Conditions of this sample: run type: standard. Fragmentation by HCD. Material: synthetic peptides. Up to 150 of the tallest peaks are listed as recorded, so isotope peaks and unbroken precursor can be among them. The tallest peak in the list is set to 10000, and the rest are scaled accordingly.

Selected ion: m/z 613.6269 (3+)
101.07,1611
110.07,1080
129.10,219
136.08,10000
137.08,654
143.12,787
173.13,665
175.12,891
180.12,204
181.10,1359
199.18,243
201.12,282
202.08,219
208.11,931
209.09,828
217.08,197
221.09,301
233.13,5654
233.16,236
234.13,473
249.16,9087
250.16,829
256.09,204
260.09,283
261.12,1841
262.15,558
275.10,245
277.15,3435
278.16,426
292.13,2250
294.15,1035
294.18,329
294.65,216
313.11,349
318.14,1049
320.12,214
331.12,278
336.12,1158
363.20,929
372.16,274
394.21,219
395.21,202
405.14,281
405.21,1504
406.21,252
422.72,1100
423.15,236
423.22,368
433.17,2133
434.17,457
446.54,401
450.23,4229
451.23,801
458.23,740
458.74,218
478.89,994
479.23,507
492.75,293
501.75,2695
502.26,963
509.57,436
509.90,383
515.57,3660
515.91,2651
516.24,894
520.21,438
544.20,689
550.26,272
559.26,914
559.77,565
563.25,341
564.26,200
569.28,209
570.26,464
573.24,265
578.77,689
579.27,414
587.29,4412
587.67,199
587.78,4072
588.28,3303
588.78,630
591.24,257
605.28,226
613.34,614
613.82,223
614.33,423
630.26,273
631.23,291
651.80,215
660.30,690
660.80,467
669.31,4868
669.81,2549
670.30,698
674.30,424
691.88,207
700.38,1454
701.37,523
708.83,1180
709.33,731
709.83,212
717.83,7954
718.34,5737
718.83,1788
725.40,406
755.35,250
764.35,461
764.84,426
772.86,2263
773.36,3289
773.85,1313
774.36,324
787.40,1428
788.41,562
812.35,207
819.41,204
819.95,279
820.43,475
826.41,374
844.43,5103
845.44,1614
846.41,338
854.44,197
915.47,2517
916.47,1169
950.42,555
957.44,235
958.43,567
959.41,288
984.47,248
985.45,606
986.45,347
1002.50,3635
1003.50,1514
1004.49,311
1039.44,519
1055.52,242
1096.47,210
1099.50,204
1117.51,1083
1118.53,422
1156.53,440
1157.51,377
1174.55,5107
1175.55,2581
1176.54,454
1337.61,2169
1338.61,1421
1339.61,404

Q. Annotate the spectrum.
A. imm Q at 101.07, imm H at 110.07, imm Y at 136.08, imm Y isotope at 137.08, int SL-CO at 173.13, y1+ at 175.12, int SL at 201.12, int YG at 221.09, int PY-CO at 233.13, int PY-CO isotope at 234.13, a2+ at 249.16, a2+ isotope at 250.16, int GDS at 260.09, int PY at 261.12, y2+ at 262.15, b2+ at 277.15, b2+ isotope at 278.16, int YQ at 292.13, y5++ at 294.15, y5++ isotope at 294.65, int PYG at 318.14, int GDSA at 331.12, int YGD at 336.12, y3+ at 363.20, y7++ at 394.21, int GSLH at 395.21, b3+ at 405.21, b3+ isotope at 406.21, y8++ at 422.72, int YGDS at 423.15, y8++ isotope at 423.22, int PYGD at 433.17, int PYGD isotope at 434.17, y4+ at 450.23, y4+ isotope at 451.23, y9++ at 458.23, y9++ isotope at 458.74, y14+++ at 478.89, y14+++ isotope at 479.23, y10-H2O++ at 492.75, y10++ at 501.75, y10++ isotope at 502.26, int PYGDS at 520.21, y11-H2O++ at 550.26, y11++ at 559.26, y11++ isotope at 559.77, y5-H2O+ at 569.28, y5-NH3+ at 570.26, y12-H2O++ at 578.77, y12-H2O++ isotope at 579.27, y5+ at 587.29, y12++ at 587.78, y12++ isotope at 588.28, int PYGDSA at 591.24, y13-H2O++ at 660.30, y13-H2O++ isotope at 660.80, y13++ at 669.31, y13++ isotope at 669.81, y13++ 2nd isotope at 670.30, y6+ at 700.38, y14-H2O++ at 708.83, y14-H2O++ isotope at 709.33, y14-H2O++ 2nd isotope at 709.83, y14++ at 717.83, y14++ isotope at 718.34, y14++ 2nd isotope at 718.83, y15-H2O++ at 772.86, y15-NH3++ at 773.36, y15-NH3++ isotope at 773.85, y15-NH3++ 2nd isotope at 774.36, y7+ at 787.40, y7+ isotope at 788.41, y8-H2O+ at 826.41, y8+ at 844.43, y9+ at 915.47, y9+ isotope at 916.47, y10+ at 1002.50, y10+ isotope at 1003.50, y10+ 2nd isotope at 1004.49, y11+ at 1117.51, y12-H2O+ at 1156.53, y12-NH3+ at 1157.51, y12+ at 1174.55, y12+ isotope at 1175.55, y12+ 2nd isotope at 1176.54, y13+ at 1337.61, y13+ isotope at 1338.61, y13+ 2nd isotope at 1339.61

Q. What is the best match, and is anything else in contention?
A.
1. LYQPYGDSAGSLHSTSR (near certain, 99%)